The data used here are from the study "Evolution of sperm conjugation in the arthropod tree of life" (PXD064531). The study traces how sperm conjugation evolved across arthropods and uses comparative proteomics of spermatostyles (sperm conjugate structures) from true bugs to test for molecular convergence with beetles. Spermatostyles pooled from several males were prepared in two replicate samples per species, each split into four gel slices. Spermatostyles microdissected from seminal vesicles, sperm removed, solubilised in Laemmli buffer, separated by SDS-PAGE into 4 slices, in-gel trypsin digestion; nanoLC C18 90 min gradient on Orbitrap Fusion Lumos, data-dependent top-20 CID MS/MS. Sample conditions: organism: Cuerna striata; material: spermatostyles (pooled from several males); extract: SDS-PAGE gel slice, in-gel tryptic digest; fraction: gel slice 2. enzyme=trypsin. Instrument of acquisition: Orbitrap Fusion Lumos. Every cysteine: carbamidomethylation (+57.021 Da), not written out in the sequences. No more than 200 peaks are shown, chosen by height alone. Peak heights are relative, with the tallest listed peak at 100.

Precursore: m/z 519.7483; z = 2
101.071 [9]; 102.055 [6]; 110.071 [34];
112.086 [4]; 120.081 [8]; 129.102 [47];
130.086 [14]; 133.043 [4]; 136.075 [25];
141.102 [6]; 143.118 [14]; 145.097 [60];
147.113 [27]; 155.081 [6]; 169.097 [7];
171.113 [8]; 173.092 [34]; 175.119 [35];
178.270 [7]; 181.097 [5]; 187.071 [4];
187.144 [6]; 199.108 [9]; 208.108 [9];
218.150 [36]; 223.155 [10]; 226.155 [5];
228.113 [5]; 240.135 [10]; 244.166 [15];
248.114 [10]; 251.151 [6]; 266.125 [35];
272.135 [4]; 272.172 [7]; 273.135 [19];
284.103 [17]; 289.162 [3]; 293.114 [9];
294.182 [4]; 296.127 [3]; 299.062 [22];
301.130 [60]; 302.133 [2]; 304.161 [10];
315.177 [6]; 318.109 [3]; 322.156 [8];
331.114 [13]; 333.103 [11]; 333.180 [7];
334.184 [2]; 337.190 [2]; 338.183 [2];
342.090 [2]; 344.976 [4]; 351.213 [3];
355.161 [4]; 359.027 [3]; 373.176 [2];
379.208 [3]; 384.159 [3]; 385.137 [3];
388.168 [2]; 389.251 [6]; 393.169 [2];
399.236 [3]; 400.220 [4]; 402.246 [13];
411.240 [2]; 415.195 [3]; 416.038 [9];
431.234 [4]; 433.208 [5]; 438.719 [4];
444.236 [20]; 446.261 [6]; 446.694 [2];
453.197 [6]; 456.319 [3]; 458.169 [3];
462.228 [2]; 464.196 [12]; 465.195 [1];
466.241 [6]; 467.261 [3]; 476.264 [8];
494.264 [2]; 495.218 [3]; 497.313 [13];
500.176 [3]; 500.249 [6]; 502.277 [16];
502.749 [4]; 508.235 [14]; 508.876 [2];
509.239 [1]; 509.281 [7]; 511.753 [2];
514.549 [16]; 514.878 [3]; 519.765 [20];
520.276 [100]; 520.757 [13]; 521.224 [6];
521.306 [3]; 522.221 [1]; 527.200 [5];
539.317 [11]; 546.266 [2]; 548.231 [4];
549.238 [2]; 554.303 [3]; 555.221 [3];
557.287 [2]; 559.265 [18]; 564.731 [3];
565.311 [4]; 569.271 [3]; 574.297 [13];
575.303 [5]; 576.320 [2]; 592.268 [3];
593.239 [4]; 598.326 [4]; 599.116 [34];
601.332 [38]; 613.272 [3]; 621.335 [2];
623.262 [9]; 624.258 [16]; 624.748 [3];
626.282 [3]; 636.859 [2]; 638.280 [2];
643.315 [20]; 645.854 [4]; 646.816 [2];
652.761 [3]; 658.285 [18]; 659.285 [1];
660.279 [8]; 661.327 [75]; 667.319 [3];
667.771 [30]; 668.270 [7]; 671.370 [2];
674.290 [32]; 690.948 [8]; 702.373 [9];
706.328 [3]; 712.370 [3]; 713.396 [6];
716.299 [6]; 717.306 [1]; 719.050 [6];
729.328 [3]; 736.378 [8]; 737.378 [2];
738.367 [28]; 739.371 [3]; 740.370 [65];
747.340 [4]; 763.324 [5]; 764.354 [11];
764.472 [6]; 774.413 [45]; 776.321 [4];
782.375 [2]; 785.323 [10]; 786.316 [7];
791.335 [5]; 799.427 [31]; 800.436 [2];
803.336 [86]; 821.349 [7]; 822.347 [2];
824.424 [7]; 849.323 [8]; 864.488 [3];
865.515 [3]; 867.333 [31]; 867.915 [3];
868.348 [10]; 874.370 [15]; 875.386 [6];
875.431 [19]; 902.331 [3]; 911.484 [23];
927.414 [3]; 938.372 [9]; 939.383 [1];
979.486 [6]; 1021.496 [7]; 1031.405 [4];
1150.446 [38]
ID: YHYELDAK 99%
Elemental formula: C48H67N11O15 | Bonds covered: 7 of 7 | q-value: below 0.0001 | Protein: glutathione transferase (g.19745, A0A1B6FP64) | Order not shown by the fragments: none
Fragment annotation: immonium E at 102.06, immonium H at 110.07, y1-H2O at 129.10, y1-NH3 at 130.09, immonium Y at 136.08, y1 at 147.11, y2 at 218.15, a2 at 273.14, b2 at 301.13, y3 at 333.18, y3 isotope at 334.18, y4 at 446.26, b7++ at 446.69, b3 at 464.20, b3 isotope at 465.20, int(YELD) at 521.22, b4 at 593.24, b5 at 706.33, y6 at 738.37, y6 isotope at 739.37, b6-H2O at 803.34, b6 at 821.35, b6 isotope at 822.35, b7-H2O at 874.37, y7 at 875.43
Looks chimeric with: TAEDDWM(+15.99)R (2+, m/z 520.21): b2 at 173.09, y1 at 175.12, b3 at 302.13, y2 at 322.16, y3 at 508.24, y4 at 623.26, y6 at 867.33, y7 at 938.37